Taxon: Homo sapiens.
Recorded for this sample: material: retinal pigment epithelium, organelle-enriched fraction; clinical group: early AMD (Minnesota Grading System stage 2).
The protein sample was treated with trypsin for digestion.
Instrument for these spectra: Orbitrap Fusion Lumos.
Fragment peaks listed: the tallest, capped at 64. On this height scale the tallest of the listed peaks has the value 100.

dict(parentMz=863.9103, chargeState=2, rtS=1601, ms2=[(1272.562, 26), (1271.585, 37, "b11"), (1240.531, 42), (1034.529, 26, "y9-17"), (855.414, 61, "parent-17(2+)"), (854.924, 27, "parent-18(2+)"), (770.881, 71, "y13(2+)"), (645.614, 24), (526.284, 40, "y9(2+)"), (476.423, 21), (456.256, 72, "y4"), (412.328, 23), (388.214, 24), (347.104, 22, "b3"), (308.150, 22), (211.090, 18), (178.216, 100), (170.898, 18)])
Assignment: ADC[Carbamidomethyl]ISEPVNREPPSR
Confidence: 90%
Lower-ranked matches: none
PTMs: carbamidomethylation on C3 | Elemental formula: C70H115N23O26S | Precursor error: -2.5 ppm | Share of listed intensity explained: 53% | Backbone bonds with an ion: 4 of 14 | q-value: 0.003 | Taxon: Homo sapiens | Stretches of unproven order: A1-D2, I4-E6, P7-E11, P12-R15